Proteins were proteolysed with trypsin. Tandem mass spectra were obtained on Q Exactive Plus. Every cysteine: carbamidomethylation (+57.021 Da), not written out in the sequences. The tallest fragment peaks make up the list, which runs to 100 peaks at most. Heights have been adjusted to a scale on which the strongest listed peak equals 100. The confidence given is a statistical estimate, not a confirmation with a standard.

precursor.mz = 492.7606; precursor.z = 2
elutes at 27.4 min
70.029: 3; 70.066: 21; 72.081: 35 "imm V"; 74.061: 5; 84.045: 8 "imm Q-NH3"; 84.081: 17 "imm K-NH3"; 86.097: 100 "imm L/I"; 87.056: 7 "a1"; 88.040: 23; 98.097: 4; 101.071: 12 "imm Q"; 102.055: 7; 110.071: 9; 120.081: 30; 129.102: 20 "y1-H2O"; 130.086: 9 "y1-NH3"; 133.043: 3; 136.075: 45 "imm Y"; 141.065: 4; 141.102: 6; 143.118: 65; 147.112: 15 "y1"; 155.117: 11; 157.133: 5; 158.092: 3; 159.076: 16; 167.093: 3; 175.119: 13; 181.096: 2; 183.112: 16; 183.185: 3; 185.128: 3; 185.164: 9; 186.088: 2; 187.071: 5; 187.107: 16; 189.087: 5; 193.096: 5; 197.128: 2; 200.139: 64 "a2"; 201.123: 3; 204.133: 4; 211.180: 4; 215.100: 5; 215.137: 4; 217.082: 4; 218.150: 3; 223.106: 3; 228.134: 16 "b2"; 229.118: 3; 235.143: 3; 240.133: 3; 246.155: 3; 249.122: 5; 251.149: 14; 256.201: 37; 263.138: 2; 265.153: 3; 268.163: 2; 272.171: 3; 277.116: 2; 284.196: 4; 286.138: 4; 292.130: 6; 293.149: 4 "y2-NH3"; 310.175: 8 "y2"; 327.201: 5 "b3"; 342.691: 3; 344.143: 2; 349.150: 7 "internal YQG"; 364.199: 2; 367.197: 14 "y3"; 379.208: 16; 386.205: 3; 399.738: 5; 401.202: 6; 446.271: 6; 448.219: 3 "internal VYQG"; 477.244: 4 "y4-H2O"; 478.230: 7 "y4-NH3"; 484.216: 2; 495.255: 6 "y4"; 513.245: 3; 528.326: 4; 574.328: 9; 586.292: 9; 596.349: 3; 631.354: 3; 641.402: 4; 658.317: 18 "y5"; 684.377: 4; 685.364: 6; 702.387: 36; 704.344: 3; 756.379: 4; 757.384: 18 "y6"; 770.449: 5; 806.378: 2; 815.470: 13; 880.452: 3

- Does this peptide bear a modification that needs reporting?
  No, none to report.

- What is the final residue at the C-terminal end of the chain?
  That is lysine (K).

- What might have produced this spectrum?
  NLVYQGYK, probability 0.99

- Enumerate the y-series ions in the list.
  y1, y2, y3, y4, y5 and y6.